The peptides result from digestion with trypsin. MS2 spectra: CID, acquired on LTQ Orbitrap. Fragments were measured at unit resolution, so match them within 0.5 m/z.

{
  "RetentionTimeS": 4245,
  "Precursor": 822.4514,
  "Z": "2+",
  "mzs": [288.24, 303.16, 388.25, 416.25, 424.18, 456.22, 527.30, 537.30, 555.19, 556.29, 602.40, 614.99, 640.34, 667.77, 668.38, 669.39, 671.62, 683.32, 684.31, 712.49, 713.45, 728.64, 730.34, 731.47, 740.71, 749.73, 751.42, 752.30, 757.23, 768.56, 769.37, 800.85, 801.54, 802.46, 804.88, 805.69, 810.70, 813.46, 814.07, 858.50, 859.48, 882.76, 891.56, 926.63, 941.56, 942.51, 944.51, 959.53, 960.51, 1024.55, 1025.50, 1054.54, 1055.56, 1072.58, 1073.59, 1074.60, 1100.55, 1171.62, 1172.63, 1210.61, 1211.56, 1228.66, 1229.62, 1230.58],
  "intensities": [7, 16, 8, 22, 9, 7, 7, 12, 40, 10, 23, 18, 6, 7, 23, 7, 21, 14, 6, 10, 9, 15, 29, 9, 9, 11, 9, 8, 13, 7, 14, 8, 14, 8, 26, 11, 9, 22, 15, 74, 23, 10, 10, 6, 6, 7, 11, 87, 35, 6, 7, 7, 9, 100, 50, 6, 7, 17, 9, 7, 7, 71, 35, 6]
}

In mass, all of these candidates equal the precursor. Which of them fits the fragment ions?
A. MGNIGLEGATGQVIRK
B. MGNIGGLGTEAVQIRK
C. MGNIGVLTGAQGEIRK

MGNIGVLTGAQGEIRK, choice C. Matched b and y ion counts: 11 for A, 12 for B and 16 for C.

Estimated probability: 99%
Peak assignments: 1072.58: y10, 959.53: y9, 858.50: y8, 1228.66: y12, 1073.59: y10 isotope, 555.19: b6-NH3, 1229.62: y12 isotope, 960.51: y9 isotope, 730.34: y6, 859.48: y8 isotope, 602.40: y5, 668.38: b7-NH3, 416.25: y3 or b4, 813.46: parent-H2O 2+, 671.62: y13 2+, 614.99: y12 2+, 1171.62: y11, 303.16: b3 or y2, 728.64: y14 2+, 801.54: y7, 769.37: b8-NH3, 556.29: b6-NH3 isotope, 712.49: y6-H2O, 1172.63: y11 isotope, 1055.56: y10-NH3, 731.47: y6 isotope, 388.25: a4, 802.46: y7 isotope, 456.22: b5-NH3, 942.51: y9-NH3, 669.39: b7-NH3 isotope, 527.30: y4-H2O, 1025.50: b11-NH3, 1054.54: y10-H2O, 941.56: y9-H2O, 1024.55: b11-H2O